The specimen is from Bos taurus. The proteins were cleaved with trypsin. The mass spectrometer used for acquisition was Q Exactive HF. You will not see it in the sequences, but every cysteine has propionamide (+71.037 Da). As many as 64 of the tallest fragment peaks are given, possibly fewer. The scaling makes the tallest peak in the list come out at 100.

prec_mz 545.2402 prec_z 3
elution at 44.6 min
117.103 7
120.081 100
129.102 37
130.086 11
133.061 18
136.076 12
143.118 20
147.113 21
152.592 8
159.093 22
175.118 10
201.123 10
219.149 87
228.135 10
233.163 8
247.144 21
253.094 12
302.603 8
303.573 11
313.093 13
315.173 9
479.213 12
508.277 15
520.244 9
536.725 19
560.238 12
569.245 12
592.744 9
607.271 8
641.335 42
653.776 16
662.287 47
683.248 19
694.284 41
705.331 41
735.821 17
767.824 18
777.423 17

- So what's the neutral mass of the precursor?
  Result 1632.699 Da; calc: (m/z − 1.00728) × 3.

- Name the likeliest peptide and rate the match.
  {"VFWEN[Deamidated]HDPTQGM[Oxidation]R": "probable, 95%"}

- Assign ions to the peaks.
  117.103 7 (none)
120.081 100 (imm(F))
129.102 37 (none)
130.086 11 (none)
133.061 18 (none)
136.076 12 (none)
143.118 20 (none)
147.113 21 (none)
152.592 8 (none)
159.093 22 (imm(W))
175.118 10 (y1)
201.123 10 (none)
219.149 87 (a2)
228.135 10 (none)
233.163 8 (none)
247.144 21 (b2)
253.094 12 (int(N[Deamidated]H))
302.603 8 (none)
303.573 11 (none)
313.093 13 (none)
315.173 9 (none)
479.213 12 (y8²⁺)
508.277 15 (none)
520.244 9 (none)
536.725 19 (y9²⁺)
560.238 12 (none)
569.245 12 (none)
592.744 9 (none)
607.271 8 (none)
641.335 42 (y6-CH4SO)
653.776 16 (none)
662.287 47 (y11-CH4SO²⁺)
683.248 19 (none)
694.284 41 (y11²⁺)
705.331 41 (y6)
735.821 17 (y12-CH4SO²⁺)
767.824 18 (y12²⁺)
777.423 17 (none)

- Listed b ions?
  b2.